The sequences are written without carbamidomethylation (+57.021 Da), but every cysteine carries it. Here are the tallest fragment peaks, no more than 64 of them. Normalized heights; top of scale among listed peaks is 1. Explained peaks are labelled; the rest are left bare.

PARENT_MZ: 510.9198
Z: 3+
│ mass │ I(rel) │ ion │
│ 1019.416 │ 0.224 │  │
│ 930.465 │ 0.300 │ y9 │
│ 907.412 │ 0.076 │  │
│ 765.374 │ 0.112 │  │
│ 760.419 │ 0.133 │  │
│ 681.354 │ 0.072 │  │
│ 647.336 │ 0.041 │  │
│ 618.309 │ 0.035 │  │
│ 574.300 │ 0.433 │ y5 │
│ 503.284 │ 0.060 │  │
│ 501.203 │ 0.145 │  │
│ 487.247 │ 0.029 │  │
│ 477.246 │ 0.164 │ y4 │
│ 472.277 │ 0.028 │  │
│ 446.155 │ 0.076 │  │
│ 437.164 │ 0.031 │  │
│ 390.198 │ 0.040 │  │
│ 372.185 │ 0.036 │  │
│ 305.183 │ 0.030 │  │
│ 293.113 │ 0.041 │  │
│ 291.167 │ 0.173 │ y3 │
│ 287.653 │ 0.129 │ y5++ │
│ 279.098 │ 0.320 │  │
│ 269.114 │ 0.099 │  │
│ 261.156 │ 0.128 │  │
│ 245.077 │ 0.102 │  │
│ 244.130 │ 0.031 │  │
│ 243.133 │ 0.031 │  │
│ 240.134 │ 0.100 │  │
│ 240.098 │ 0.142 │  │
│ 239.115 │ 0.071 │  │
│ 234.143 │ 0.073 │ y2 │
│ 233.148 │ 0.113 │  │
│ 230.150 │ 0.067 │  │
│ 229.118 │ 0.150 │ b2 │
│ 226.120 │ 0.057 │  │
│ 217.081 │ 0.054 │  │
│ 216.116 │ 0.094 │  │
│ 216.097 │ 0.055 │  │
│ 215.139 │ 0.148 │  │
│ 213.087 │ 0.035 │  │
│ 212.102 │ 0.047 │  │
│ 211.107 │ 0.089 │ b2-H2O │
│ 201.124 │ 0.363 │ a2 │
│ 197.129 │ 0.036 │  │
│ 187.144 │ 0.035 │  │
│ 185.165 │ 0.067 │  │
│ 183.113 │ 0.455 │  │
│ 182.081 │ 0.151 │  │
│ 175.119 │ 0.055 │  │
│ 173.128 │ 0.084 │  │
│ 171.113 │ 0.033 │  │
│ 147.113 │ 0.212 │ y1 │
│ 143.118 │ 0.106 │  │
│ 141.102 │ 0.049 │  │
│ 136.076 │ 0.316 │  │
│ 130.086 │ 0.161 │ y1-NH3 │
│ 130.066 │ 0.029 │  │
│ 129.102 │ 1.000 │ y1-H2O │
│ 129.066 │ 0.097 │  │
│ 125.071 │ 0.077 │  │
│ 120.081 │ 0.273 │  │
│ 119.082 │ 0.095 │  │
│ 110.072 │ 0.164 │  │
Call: EVDEKPASTPWGSK (confidence 99%)
Modifications: none
Molecular formula: C67H103N17O24
Intensity explained: 39%
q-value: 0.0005
Protein: Actin-related protein 2/3 complex subunit 1A (Arpc1a, Q9R0Q6)
Protein positions: 175-188
Observed mass: 1529.738 Da

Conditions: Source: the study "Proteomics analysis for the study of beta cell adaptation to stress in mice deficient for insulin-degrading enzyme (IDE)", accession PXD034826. The sample derives from Mus musculus. Experimental condition: strain: NOD; material: pancreatic islets. Digested with trypsin. The peptides were measured on timsTOF. Fragments with a clear isotope pattern were recalculated as singly charged ions.